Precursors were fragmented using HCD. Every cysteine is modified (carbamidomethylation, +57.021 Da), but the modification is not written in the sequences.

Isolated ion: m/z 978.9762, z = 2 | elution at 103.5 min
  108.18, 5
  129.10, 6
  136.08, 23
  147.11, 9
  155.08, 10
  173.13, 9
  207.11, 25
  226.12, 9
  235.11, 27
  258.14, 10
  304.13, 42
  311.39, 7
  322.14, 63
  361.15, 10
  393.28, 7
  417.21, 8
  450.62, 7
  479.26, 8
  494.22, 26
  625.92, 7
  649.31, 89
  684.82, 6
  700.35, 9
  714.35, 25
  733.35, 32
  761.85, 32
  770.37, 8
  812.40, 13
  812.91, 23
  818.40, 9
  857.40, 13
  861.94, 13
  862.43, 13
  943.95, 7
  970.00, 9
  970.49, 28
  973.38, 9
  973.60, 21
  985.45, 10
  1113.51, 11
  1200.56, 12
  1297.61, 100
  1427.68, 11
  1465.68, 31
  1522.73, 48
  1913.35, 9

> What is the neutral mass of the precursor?
The neutral mass is 1955.938 Da, from (m/z − 1.00728) × 2.

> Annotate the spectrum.
147.11 (y1), 494.22 (y4), 770.37 (y6), 857.40 (y7), 985.45 (y8), 1113.51 (y9), 1200.56 (y10), 1297.61 (y11), 649.31 (y11^2), 684.82 (y12^2), 1465.68 (y13), 733.35 (y13^2), 1522.73 (y14), 761.85 (y14^2), 818.40 (y15^2), 235.11 (b2), 322.14 (b3), 129.10 (y1-18), 258.14 (y2-18), 304.13 (b3-18), 417.21 (b4-18), 207.11 (a2), 155.08 (int GP), 226.12 (int GPA), 136.08 (imm. Y)

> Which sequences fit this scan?
AYSIGPAPSQQSYLSMEK 99%

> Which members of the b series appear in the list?
b2 and b3.

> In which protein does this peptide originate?
Methylcrotonoyl-CoA carboxylase subunit alpha, mitochondrial (MCCC1, Q96RQ3), residues 95 to 112.